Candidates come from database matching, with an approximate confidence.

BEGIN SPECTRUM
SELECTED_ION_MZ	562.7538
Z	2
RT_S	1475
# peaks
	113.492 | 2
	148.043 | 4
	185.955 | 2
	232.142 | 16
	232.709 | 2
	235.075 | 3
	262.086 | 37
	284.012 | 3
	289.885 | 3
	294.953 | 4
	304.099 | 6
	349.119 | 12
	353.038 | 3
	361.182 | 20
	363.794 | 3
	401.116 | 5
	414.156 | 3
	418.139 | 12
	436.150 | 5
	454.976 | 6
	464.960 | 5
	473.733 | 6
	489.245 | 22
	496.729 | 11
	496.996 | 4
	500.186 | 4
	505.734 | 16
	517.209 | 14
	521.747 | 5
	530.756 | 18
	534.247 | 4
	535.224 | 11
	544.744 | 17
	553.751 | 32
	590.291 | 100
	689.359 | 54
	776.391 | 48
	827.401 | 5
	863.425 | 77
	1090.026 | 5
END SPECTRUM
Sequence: GGM[Oxidation]SSVTQEGR (99%)
Modified residues: oxidation on M3
Formula: C42H73N15O19S
Mass error: +0.2 ppm
Explained intensity: 85%
Source protein: Trafficking protein particle complex subunit 12 (TRAPPC12, Q8WVT3)
Location: 523-533
Protein's organism: Homo sapiens
Neutral mass: 1123.493 Da
Order not shown by the fragments: G10-R11
Annotated peaks:
232.142: y2+
235.075: int(M[Oxidation]S)
262.086: b3+
349.119: b4+
361.182: y3+
418.139: b5-H2O+
436.150: b5+
473.733: y9-CH4SO++
489.245: y4+
496.729: y9-H2O++
505.734: y9++
517.209: b6-H2O+
530.756: precursor-CH4SO++
534.247: y10++
535.224: b6+
553.751: precursor-H2O++
590.291: y5+
689.359: y6+
776.391: y7+
863.425: y8+

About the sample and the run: The material is from Homo sapiens. The peptide ions were fragmented by HCD.